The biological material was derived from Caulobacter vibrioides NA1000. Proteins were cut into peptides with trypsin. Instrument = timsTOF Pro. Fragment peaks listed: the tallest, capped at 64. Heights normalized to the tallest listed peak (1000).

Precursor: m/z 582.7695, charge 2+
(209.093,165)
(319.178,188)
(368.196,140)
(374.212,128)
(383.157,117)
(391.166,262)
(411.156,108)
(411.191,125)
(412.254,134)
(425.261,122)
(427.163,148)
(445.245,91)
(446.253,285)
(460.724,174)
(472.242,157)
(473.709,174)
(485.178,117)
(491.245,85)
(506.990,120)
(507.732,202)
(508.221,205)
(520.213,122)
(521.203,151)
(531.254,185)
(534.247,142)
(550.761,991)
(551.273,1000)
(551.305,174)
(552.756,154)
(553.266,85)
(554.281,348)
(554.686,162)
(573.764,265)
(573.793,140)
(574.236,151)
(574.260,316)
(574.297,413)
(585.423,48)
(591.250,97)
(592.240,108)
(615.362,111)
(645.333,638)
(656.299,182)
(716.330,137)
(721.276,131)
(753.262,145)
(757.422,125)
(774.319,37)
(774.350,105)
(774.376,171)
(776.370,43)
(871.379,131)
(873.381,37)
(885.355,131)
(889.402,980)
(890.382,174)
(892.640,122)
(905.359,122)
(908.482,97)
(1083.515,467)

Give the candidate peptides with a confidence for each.
M(+15.99)KDEAEAQAR - very high

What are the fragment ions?
| m/z | ion |
|---|---|
| 374.212 | y3 |
| 391.166 | b3 |
| 445.245 | y4 |
| 520.213 | b4 |
| 573.764 | precursor-H2O²⁺ |
| 574.260 | precursor-NH3²⁺ |
| 574.297 | y5 |
| 591.250 | b5 |
| 645.333 | y6 |
| 774.376 | y7 |
| 871.379 | y8-H2O |
| 889.402 | y8 |

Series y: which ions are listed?
y3, y4, y5, y6, y7 and y8.

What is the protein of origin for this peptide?
ATP synthase subunit b (atpF, A0A0H3C3F7), residues 77 to 86.